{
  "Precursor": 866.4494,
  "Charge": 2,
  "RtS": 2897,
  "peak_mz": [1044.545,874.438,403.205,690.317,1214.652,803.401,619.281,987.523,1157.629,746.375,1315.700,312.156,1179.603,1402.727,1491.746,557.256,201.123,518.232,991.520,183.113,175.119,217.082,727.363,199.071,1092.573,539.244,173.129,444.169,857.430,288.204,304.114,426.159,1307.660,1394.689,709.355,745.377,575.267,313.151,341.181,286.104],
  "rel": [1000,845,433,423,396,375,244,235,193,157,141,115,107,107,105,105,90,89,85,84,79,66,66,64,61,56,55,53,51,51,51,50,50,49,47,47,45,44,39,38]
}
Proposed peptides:
  LSESTGLGIALATDGNGR (almost certain)
Modifications: none | Calculated mass: 1730.8799 Da | Error: +2.5 ppm | Explained intensity: 78% | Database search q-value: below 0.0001
Peak labels: a2 173.13 | y1 175.12 | b2-H2O 183.11 | int SE-H2O 199.07 | b2 201.12 | int SE 217.08 | int SES-H2O 286.10 | int SES 304.11 | b3-H2O 312.16 | y4 403.21 | y5 518.23 | b6-H2O 557.26 | b6 575.27 | y6 619.28 | y7 690.32 | b8-H2O 727.36 | b8 745.38 | y8 803.40 | y9 874.44 | y10 987.52 | y11 1044.55 | y12 1157.63 | y14 1315.70 | y15 1402.73
Likely co-fragmented peptide: AAVPSGASTGAFEAVELR (2+), giving y2 288.20 | y9 991.52 | y10 1092.57 | y11 1179.60 | y13 1307.66 | y14 1394.69 | y15 1491.75

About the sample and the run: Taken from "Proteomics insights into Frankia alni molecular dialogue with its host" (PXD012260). Species: Frankia alni ACN14a. Proteins briefly run into SDS-PAGE, excised as a single band, trypsin-digested; peptides analysed by nanoLC-MS/MS on a Q Exactive HF. Recorded for this sample: strain: ACN14a. The protein sample was treated with trypsin for digestion.